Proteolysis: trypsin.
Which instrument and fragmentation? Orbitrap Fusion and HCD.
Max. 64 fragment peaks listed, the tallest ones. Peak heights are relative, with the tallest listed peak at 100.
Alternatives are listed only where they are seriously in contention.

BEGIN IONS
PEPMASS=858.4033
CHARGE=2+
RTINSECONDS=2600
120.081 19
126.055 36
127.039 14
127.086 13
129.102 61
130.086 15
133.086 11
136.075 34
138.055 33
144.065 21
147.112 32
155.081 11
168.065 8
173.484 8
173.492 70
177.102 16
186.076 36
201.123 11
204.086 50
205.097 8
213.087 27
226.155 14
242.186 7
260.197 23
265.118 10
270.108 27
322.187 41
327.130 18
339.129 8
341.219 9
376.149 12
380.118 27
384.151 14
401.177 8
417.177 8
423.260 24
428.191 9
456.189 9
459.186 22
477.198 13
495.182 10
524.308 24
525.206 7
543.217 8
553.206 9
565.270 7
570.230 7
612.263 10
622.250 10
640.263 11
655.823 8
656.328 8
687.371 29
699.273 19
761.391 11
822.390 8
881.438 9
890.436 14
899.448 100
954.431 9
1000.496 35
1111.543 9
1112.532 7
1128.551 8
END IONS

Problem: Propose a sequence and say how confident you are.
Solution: GFGPDNQTPDYTYLK [very high, 99%]

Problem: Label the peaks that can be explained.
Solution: y7 = 899.448; y1-H2O = 129.102; y8 = 1000.496; immonium Y = 136.075; y1 = 147.112; y5 = 687.371; int GPD = 270.108; y4 = 524.308; y3 = 423.260; y2 = 260.197; int DNQT = 459.186; immonium F = 120.081; b7-NH3 = 699.273; int PDN = 327.130; a2 = 177.102; y1-NH3 = 130.086; int GPDN = 384.151; int TPDY = 477.198; int PDY = 376.149; int PDYTY = 640.263; b5-H2O = 456.189; y7-H2O = 881.438; y9 = 1128.551; b2 = 205.097; int FGPD = 417.177; b6-H2O = 570.230; y2-H2O = 242.186

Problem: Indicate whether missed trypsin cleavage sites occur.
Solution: Missed cleavages: none.

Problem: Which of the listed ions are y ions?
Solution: y1, y2, y3, y4, y5, y7, y8 and y9.